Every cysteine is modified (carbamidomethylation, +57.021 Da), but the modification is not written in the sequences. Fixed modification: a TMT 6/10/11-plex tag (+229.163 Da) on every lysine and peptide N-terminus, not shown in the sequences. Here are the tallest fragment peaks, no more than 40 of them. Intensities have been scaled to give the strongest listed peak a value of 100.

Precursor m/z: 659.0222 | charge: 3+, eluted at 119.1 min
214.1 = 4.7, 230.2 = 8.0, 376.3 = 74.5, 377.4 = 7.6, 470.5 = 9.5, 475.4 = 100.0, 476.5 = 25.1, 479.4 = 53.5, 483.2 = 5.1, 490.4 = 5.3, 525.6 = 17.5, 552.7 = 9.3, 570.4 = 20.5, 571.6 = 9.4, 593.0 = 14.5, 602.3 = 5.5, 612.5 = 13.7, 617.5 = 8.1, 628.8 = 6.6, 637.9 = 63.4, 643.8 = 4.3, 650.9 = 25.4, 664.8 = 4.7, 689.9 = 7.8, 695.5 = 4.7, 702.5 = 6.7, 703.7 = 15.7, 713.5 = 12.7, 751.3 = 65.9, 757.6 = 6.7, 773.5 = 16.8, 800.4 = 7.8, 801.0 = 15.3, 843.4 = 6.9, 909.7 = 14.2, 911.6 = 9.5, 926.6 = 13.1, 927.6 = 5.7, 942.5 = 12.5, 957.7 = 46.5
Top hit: FIFSSDITNEPPK with a sodium ion in place of a proton (+21.982 Da); the site is not settled, probability 35%
Neutral mass: 1974.045 Da
Peak assignments:
214.1 = 4.7 <?>, 230.2 = 8.0 <?>, 376.3 = 74.5 <y1>, 377.4 = 7.6 <?>, 470.5 = 9.5 <?>, 475.4 = 100.0 <?>, 476.5 = 25.1 <?>, 479.4 = 53.5 <?>, 483.2 = 5.1 <?>, 490.4 = 5.3 <b2>, 525.6 = 17.5 <y7(2+)>, 552.7 = 9.3 <?>, 570.4 = 20.5 <y3>, 571.6 = 9.4 <?>, 593.0 = 14.5 <?>, 602.3 = 5.5 <?>, 612.5 = 13.7 <?>, 617.5 = 8.1 <y9-H2O(2+)>, 628.8 = 6.6 <?>, 637.9 = 63.4 <?>, 643.8 = 4.3 <?>, 650.9 = 25.4 <?>, 664.8 = 4.7 <?>, 689.9 = 7.8 <?>, 695.5 = 4.7 <?>, 702.5 = 6.7 <?>, 703.7 = 15.7 <b10(2+)>, 713.5 = 12.7 <?>, 751.3 = 65.9 <?>, 757.6 = 6.7 <?>, 773.5 = 16.8 <?>, 800.4 = 7.8 <?>, 801.0 = 15.3 <?>, 843.4 = 6.9 <?>, 909.7 = 14.2 <?>, 911.6 = 9.5 <?>, 926.6 = 13.1 <b6>, 927.6 = 5.7 <b6 isotope>, 942.5 = 12.5 <?>, 957.7 = 46.5 <?>

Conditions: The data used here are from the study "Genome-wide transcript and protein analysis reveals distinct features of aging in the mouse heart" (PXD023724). Material from Mus musculus was analysed. Experimental condition: strain: Diversity Outbred; material: heart; mixed in run: 10 mice of ages 6, 12 and 18 months, both sexes. The digest was prepared with trypsin. The peptide ions were fragmented by CID; the mass spectrometer was Orbitrap Fusion. MS2 resolution: low (0.5 m/z tolerance).